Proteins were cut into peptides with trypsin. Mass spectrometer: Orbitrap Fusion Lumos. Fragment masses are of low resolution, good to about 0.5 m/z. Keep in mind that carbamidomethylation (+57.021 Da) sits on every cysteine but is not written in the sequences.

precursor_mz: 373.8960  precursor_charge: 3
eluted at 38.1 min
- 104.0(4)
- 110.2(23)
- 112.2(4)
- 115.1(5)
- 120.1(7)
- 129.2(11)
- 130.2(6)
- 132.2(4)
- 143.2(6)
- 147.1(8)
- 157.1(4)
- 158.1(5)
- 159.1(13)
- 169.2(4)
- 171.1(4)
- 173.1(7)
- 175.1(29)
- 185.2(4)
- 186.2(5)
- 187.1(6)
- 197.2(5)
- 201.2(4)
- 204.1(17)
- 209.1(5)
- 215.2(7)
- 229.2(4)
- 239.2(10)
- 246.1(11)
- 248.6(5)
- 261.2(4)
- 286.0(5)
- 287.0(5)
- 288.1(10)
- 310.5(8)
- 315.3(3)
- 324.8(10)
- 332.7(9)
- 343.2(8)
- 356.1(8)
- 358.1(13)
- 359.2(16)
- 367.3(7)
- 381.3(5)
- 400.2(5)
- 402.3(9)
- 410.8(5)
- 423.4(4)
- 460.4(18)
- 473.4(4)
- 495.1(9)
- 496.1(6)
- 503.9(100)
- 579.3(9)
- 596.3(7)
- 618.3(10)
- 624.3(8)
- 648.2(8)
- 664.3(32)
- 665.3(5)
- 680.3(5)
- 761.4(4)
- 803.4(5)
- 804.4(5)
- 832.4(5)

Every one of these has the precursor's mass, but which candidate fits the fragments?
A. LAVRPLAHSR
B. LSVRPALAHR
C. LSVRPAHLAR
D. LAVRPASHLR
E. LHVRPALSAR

The answer is LSVRPAHLAR, option C.

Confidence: 99%
What each peak is: 503.9 is y9++; 664.3 is y6; 175.1 is y1; 110.2 is imm. H; 460.4 is y8++; 359.2 is y3; 246.1 is y2; 332.7 is y6++; 624.3 is b6; 173.1 is a2; 158.1 is y1-NH3; 410.8 is y7++; 665.3 is y6 isotope; 381.3 is b7++; 473.4 is b9++; 761.4 is b7; 157.1 is y1-H2O; 201.2 is b2